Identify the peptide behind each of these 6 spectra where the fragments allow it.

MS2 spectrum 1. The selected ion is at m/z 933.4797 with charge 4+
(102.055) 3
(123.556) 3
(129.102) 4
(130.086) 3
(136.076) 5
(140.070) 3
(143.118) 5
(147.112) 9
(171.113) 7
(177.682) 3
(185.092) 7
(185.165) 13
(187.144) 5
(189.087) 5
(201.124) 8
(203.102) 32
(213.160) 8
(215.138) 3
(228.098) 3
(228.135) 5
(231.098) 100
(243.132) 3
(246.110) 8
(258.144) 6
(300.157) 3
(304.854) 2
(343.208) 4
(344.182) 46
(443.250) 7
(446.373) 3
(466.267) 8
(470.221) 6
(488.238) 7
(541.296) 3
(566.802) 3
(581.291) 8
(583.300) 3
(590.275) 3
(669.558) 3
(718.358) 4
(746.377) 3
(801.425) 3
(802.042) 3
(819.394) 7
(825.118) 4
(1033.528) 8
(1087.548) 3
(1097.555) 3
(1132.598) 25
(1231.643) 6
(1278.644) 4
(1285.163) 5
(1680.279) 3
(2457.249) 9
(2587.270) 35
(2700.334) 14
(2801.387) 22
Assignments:
- y1 +K, 147.112
- y4 +GYV, 466.267
- y5 +N(+0.98), 581.291
- y6 +H, 718.358
- y7 +T, 819.394
- y9 +TL, 1033.528
- y10 +V, 1132.598
- y10^2, 566.802
- y22, 2587.270
- y23 +I, 2700.334
- y24 +T, 2801.387
- b2 +TE, 231.098
- b3 +I, 344.182
- b4 +V, 443.250
- b8, 801.425
- y1-H2O, 129.102
- y1-NH3, 130.086
- y22-H2O^2, 1285.163
- a2, 203.102
- GL-CO internal, 143.118
- GL internal, 171.113
- IV-CO internal, 185.165
- TI-CO internal, 187.144
- TS internal, 189.087
- VT internal, 201.124
- IV internal, 213.160
- TI internal, 215.138
- TSG-H2O internal, 228.098
- NI internal, 228.135
- EI internal, 243.132
- TSG internal, 246.110
- SGL internal, 258.144
- GLE internal, 300.157
- imm. E, 102.055
- imm. Y, 136.076
ID: TEIVTSGLETIEDEDLIERENIVVTLTHN(+0.98)GYVK
Est. probability: 0.90
Competing matches: none
Share of listed intensity explained: 83%; Source protein: DNA gyrase subunit A (gyrA, P05653); Organism: Bacillus subtilis

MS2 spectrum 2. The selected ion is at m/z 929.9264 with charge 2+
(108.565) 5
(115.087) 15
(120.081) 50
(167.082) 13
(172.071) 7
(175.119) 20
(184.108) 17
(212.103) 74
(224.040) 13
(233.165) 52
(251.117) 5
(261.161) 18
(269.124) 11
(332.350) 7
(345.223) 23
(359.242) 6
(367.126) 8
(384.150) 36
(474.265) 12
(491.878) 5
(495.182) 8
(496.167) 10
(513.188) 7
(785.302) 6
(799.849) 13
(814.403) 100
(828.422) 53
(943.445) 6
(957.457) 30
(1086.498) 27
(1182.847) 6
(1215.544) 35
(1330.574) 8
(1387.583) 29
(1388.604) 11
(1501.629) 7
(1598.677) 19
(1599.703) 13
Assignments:
- y1 +R, 175.119
- y3 +GL, 345.223
- y4 +E, 474.265
- y7 +PNE, 814.403
- y8 +E(+14.02), 957.457
- y9 +E, 1086.498
- y10 +E, 1215.544
- y11 +D, 1330.574
- y12 +G, 1387.583
- y13 +N, 1501.629
- y14 +P, 1598.677
- y14^2, 799.849
- b2 +IF, 261.161
- a2, 233.165
- NG internal, 172.071
- PN-CO internal, 184.108
- PN internal, 212.103
- PNG internal, 269.124
- PNGD internal, 384.150
- PNGDE internal, 513.188
- imm. F, 120.081
ID: IFPNGDEEE(+14.02)PNEEGLR
Est. probability: 0.45
Competing matches: IFPNGDEEEPNE(+14.02)EGLR [0.25]; IFPNGDEE(+14.02)EPNEEGLR [0.15]
Source protein: Aryl-phospho-beta-D-glucosidase BglH (bglH, P40740); Organism: Bacillus subtilis

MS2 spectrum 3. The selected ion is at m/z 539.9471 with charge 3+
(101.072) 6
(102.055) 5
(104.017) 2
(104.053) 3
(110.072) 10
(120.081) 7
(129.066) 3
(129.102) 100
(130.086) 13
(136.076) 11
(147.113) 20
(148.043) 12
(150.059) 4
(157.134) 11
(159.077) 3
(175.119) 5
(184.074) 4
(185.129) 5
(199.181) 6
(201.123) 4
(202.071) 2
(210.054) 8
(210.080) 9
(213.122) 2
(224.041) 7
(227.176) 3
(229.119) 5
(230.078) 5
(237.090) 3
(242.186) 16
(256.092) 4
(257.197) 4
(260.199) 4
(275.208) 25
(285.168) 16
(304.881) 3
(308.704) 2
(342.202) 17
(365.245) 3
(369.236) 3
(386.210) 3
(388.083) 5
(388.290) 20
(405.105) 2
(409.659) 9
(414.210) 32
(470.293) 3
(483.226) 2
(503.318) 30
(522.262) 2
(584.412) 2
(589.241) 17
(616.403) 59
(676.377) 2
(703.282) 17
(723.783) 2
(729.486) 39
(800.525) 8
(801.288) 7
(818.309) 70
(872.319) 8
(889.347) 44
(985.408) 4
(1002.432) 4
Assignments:
- y1 +K, 147.113
- y2 +K, 275.208
- y3 +L, 388.290
- y4 +D, 503.318
- y5 +L, 616.403
- y5^2, 308.704
- y6 +L, 729.486
- y6^2, 365.245
- y7 +A, 800.525
- b2 +RQ, 285.168
- b3 +E, 414.210
- b5 +C[+71.0371]N[+0.9840], 703.282
- b6 +D, 818.309
- b6^2, 409.659
- b7 +A, 889.347
- b8 +L, 1002.432
- y1-H2O, 129.102
- y1-NH3, 130.086
- y2-H2O, 257.197
- b6-NH3, 801.288
- b7-NH3, 872.319
- b8-NH3, 985.408
- AL-CO internal, 157.134
- AL internal, 185.129
- LL-CO internal, 199.181
- LD-CO internal, 201.123
- LL internal, 227.176
- LD internal, 229.119
- LK internal, 242.186
- LLD internal, 342.202
- C[+71.0371]N[+0.9840]D internal, 405.105
- imm. Q, 101.072
- imm. E, 102.055
ID: RQEC[+71.0371]N[+0.9840]DALLDLKK
Est. probability: 0.85
Competing matches: none
Source protein: Galactokinase (galK, P39574); Organism: Bacillus subtilis

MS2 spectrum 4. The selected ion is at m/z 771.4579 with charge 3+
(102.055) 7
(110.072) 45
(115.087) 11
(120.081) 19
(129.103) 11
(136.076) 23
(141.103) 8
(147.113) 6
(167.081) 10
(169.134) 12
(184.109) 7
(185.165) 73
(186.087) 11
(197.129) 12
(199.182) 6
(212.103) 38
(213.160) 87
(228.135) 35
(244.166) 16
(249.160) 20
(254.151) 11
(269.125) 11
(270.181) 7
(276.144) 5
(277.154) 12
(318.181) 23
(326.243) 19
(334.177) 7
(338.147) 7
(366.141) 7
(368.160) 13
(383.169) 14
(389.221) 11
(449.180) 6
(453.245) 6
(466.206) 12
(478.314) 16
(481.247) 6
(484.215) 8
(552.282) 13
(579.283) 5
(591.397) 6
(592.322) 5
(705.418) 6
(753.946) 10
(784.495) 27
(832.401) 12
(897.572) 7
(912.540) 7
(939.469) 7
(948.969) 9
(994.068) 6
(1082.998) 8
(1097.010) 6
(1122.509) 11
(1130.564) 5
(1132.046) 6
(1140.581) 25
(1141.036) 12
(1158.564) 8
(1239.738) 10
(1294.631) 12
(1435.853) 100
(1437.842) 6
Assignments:
- y1 +K, 147.113
- y7, 784.495
- y8 +L, 897.572
- y11 +VNE, 1239.738
- y13 +PV, 1435.853
- y14^2 +A, 753.946
- y17^2 +GFL, 912.540
- y18^2 +Y, 994.068
- b2 +LV, 213.160
- b3 +I, 326.243
- y1-H2O, 129.103
- a2, 185.165
- GFL internal, 318.181
- IYG internal, 334.177
- YGF internal, 368.160
- GFLA internal, 389.221
- IYGF internal, 481.247
- imm. E, 102.055
- imm. F, 120.081
- imm. Y, 136.076
ID: LVIYGFLAPVVNELPIE(+14.02)GVKK
Est. probability: 0.35
Competing matches: none

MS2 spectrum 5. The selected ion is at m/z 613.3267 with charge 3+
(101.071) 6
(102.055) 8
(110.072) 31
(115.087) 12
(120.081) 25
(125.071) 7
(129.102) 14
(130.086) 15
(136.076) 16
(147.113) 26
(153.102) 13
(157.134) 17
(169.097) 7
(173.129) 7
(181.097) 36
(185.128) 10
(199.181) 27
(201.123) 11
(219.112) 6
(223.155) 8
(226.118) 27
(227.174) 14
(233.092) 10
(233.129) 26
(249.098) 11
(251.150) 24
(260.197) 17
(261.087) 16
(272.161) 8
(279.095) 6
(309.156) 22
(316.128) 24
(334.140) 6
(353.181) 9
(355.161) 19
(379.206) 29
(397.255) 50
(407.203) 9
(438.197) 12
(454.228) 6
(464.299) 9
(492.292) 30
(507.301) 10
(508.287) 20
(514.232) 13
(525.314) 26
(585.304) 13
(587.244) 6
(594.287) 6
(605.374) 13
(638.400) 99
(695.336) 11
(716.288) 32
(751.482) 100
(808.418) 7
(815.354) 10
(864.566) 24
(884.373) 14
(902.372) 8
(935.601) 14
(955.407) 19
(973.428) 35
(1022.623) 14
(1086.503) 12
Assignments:
- y1 +K, 147.113
- y2 +L, 260.197
- y3 +H, 397.255
- b2 +D(-18.01)Y, 261.087
- b5 +TPQ, 587.244
- b6 +E, 716.288
- b7 +V, 815.354
- b9 +SA, 973.428
- b10 +I, 1086.503
- y1-H2O, 129.102
- y1-NH3, 130.086
- y4-H2O, 508.287
- b8-H2O, 884.373
- b9-H2O, 955.407
- a2, 233.092
- a3, 334.140
- SAI internal, 272.161
- PQE internal, 355.161
- PQEV internal, 454.228
- imm. Q, 101.071
- imm. E, 102.055
- imm. H, 110.072
- imm. Y, 136.076
ID: D(-18.01)YTPQEVSAIILEHLK
Est. probability: 0.50
Competing matches: DYT(-18.01)PQEVSAIILEHLK [0.30]

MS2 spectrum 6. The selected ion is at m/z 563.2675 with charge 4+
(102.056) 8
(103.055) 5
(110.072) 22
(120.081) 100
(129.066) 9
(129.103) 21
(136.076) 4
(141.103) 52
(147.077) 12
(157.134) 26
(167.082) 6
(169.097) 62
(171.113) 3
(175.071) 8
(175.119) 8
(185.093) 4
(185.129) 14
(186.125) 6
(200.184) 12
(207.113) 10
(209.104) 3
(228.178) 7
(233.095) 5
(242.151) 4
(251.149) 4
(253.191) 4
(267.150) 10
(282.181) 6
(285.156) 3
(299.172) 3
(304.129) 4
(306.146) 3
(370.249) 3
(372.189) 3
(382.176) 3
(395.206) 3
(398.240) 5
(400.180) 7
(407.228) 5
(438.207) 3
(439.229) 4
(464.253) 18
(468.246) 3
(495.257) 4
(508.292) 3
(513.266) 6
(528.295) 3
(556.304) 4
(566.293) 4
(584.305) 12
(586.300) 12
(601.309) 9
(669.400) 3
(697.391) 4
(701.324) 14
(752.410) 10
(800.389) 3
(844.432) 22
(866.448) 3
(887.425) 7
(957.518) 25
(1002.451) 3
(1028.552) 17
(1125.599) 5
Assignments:
- y1 +R, 175.119
- y3 +YT, 439.229
- y4 +F, 586.300
- y5 +D, 701.324
- y6 +V, 800.389
- y7 +S, 887.425
- y8 +D, 1002.451
- b2 +SS, 175.071
- b3-H2O, 304.129
- a2, 147.077
- FGT internal, 306.146
- AN(+0.98)GK internal, 372.189
- SFF internal, 382.176
- imm. H, 110.072
- imm. F, 120.081
- imm. Y, 136.076
ID: SSFFGTLHAN(+0.98)GKDSVDFYTR
Est. probability: 0.85
Competing matches: none
Share of listed intensity explained: 31%; Source protein: Malonate-semialdehyde dehydrogenase (iolA, P42412); Organism: Bacillus subtilis

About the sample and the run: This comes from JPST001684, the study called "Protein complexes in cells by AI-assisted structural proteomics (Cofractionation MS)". Sampled organism(s): Bacillus subtilis subsp. subtilis str. 168. Proteolysis was carried out with trypsin. Measurements were performed with Q Exactive as the instrument.